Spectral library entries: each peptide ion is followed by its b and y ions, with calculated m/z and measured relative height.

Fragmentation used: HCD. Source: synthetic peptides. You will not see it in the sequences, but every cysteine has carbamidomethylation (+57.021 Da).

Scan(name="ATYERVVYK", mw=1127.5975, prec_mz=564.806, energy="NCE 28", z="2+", ms2=[(147.113,48.2,"y(1)"),(173.092,18.9,"b(2)"),(310.176,72.1,"y(2)"),(336.155,0.7,"b(3)"),(360.687,6.4,"b(6)^2"),(397.232,0.9,"y(6)^2"),(409.245,7.7,"y(3)"),(410.222,3.4,"b(7)^2"),(465.198,1.9,"b(4)"),(478.764,38.3,"y(7)^2"),(491.753,2.0,"b(8)^2"),(508.313,2.9,"y(4)"),(529.287,39.7,"y(8)^2"),(621.299,10.7,"b(5)"),(664.414,11.8,"y(5)"),(720.367,23.7,"b(6)"),(793.457,16.3,"y(6)"),(819.436,100.0,"b(7)"),(956.520,43.1,"y(7)"),(982.499,61.7,"b(8)"),(1057.568,3.8,"y(8)")])

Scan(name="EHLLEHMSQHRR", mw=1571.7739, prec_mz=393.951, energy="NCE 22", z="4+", ms2=[(175.119,9.3,"y(1)"),(267.109,20.0,"b(2)"),(317.828,30.7,"y(7)^3"),(342.188,29.3,"y(5)^2"),(360.842,8.7,"y(8)^3"),(380.193,16.4,"b(3)"),(398.537,68.5,"y(9)^3"),(407.709,80.2,"y(6)^2"),(436.231,100.0,"y(10)^3"),(466.895,8.8,"b(11)^3"),(476.238,41.0,"y(7)^2"),(481.918,19.2,"y(11)^3"),(493.277,7.2,"b(4)"),(540.759,31.5,"y(8)^2"),(597.301,11.5,"y(9)^2"),(622.320,6.0,"b(5)")])

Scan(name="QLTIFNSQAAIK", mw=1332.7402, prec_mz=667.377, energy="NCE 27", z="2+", ms2=[(147.113,13.2,"y(1)"),(242.150,36.6,"b(2)"),(260.197,9.2,"y(2)"),(331.234,8.5,"y(3)"),(343.198,17.4,"b(3)"),(402.271,7.9,"y(4)"),(439.740,3.1,"y(8)^2"),(456.282,3.2,"b(4)"),(496.282,3.1,"y(9)^2"),(530.330,5.3,"y(5)"),(546.806,2.0,"y(10)^2"),(603.348,1.9,"y(11)^2"),(603.350,1.9,"b(5)"),(617.362,19.3,"y(6)"),(717.393,0.5,"b(6)"),(731.405,48.5,"y(7)"),(878.473,100.0,"y(8)"),(932.484,0.3,"b(8)"),(991.557,26.2,"y(9)"),(1003.521,0.4,"b(9)"),(1092.605,65.3,"y(10)"),(1187.642,0.8,"b(11)"),(1205.689,3.2,"y(11)")])

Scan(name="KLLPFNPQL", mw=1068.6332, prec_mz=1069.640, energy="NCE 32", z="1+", ms2=[(260.160,5.8,"y(2)"),(355.270,23.2,"b(3)"),(357.213,100.0,"y(3)"),(471.256,28.1,"y(4)"),(599.392,34.5,"b(5)"),(713.434,69.8,"b(6)"),(715.377,99.7,"y(6)"),(828.461,26.5,"y(7)"),(938.546,16.6,"b(8)")])

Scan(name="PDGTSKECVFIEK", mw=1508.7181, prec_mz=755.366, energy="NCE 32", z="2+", ms2=[(147.113,73.6,"y(1)"),(213.087,55.9,"b(2)"),(270.108,47.8,"b(3)"),(276.155,90.0,"y(2)"),(371.156,29.5,"b(4)"),(389.239,32.6,"y(3)"),(536.308,43.0,"y(4)"),(561.250,34.0,"b(10)^2"),(649.326,100.0,"y(11)^2"),(706.840,27.6,"y(12)^2"),(795.407,44.1,"y(6)"),(924.450,44.8,"y(7)"),(974.425,46.3,"b(9)"),(1121.493,51.9,"b(10)"),(1234.577,32.3,"b(11)"),(1297.646,33.1,"y(11)")])

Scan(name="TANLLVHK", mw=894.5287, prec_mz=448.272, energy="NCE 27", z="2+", ms2=[(147.113,38.7,"y(1)"),(173.092,100.0,"b(2)"),(284.172,32.8,"y(2)"),(287.135,17.9,"b(3)"),(362.229,16.4,"y(6)^2"),(383.240,16.8,"y(3)"),(397.748,13.3,"y(7)^2"),(400.219,13.9,"b(4)"),(496.324,35.5,"y(4)"),(609.408,27.0,"y(5)"),(723.451,79.7,"y(6)")])

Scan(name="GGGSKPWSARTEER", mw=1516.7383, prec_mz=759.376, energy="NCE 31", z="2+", ms2=[(175.119,55.8,"y(1)"),(259.104,7.4,"b(4)"),(304.162,100.0,"y(2)"),(387.199,9.4,"b(5)"),(534.252,9.0,"y(4)"),(566.281,28.7,"y(9)^2"),(630.328,17.9,"y(10)^2"),(672.321,8.4,"b(13)^2"),(673.844,9.0,"y(11)^2"),(702.355,5.7,"y(12)^2"),(761.390,6.5,"y(6)"),(828.400,5.5,"b(9)"),(984.501,5.8,"b(10)"),(1131.554,20.6,"y(9)"),(1214.591,66.0,"b(12)"),(1343.634,44.6,"b(13)")])